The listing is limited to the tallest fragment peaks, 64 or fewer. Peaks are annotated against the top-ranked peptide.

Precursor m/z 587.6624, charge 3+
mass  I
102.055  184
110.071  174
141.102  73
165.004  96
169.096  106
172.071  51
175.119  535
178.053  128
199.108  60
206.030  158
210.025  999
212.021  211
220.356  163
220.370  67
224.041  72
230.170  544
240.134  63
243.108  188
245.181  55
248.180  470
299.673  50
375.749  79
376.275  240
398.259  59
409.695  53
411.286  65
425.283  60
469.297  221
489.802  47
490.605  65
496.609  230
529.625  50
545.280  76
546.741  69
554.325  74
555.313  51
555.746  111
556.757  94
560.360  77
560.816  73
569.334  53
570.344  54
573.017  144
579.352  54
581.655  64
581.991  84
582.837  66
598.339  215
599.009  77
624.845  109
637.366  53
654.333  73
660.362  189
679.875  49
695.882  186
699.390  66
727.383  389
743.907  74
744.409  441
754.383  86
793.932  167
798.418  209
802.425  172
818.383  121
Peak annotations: [(175.119, "y1 +R"), (654.333, "y6"), (375.749, "b2++ +(tmt)-K(tmt)Y"), (425.283, "b3++ +V"), (489.802, "b4++ +E"), (554.325, "b5++ +E"), (582.837, "b6++ +G"), (679.875, "b8++ +HG"), (793.932, "b10++ +ID"), (581.655, "p-H2O+++"), (102.055, "immonium E"), (110.071, "immonium H"), (230.170, "cleaved tag"), (581.991, "p-H2O+++ iso1")]
Proposed sequence: (tmt)-K(tmt)YVEEGHGIDR (very high)
Mods: a TMT 6/10/11-plex tag on the N-terminus and a TMT 6/10/11-plex tag on K1 | Elemental formula: C72[13C]8H127N19[15N]2O23 | Calculated mass: 1759.9623 Da | Precursor error: +1.8 ppm | Matched intensity: 23% | Protein: Tungsten ABC transporter substrate-binding protein (DQK91_04890, A0A6P1ZKL6) | Protein positions: 89-99 | Organism: Oceanidesulfovibrio marinus | Observed mass: 1759.965 Da

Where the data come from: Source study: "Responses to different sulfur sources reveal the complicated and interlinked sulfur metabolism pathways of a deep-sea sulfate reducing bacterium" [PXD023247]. The sample was taken from Oceanidesulfovibrio marinus. Experimental condition: run type: fraction series; strain: CS1; material: cells. Cleaved with trypsin. Acquired on Q Exactive Plus with HCD.